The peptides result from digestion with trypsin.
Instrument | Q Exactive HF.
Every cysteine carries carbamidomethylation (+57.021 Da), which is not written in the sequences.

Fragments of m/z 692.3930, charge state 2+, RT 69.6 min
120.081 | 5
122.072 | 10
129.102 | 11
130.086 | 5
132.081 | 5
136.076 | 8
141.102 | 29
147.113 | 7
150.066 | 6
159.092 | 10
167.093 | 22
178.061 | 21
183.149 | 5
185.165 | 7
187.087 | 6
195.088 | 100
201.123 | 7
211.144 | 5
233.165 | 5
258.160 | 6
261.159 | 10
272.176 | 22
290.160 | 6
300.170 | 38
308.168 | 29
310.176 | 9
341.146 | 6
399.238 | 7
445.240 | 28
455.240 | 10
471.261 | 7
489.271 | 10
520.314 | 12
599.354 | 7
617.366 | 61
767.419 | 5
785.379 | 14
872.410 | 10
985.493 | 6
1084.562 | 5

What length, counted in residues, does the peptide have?
Residues: 12.

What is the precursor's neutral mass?
By the relation M = (m/z − 1.00728) × 2, M is 1382.771 Da.

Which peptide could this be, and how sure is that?
GHIFIAQPPLYK (confident, 99%)

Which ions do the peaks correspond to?
imm(F): 120.081
y1-18: 129.102
y1-17: 130.086
imm(Y): 136.076
y1: 147.113
a2: 167.093
internal-PL-28: 183.149
b2: 195.088
internal-PL: 211.144
internal-IF-28: 233.165
internal-IF: 261.159
b3-18: 290.160
y2: 310.176
b4: 455.240
internal-PPLY: 471.261
y4: 520.314
y5: 617.366
b7: 767.419

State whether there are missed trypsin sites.
There are none.

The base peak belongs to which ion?
Ion: b2. m/z: 195.088. Corresponds to the first 2 residues (GH), charge 1+.

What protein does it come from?
DNA gyrase subunit B (gyrB, B4F0U8, Proteus mirabilis), residues 525 to 536.

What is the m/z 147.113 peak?
Ion y1 is the peak at m/z 147.113: the last residue (K), charge 1+.